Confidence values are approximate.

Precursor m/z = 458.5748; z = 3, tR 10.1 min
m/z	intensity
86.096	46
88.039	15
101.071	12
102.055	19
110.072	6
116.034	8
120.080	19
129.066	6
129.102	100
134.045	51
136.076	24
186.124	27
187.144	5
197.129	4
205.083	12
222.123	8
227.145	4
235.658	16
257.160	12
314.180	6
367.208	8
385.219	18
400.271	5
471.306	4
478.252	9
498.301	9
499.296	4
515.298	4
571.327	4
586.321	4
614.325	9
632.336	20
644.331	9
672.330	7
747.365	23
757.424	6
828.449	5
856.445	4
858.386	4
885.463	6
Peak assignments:
86.096 → L/I immonium
88.039 → D immonium
101.071 → a2
102.055 → E immonium
116.034 → y1-H2O
120.080 → b3-H2O²⁺
129.066 → b2
134.045 → y1
186.124 → int GK
205.083 → y2
257.160 → b3
314.180 → b6²⁺
367.208 → b4-H2O
385.219 → b4
478.252 → b9²⁺
498.301 → b5
614.325 → y6-H2O
632.336 → y6
747.365 → y7
858.386 → y8-H2O
Sequences that fit:
- AGKQLEDGRTLAD 90%
Mods: none
Monoisotopic mass: 1372.6947 Da
Share of listed intensity explained: 59%
Backbone bonds with an ion: 9 of 12
Order taken from the database: A1-G2, G8-R9, T10-L11

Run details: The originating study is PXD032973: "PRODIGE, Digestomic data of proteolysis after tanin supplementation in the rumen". Organism(s): Medicago x varia. Undigested sample; no protease applied.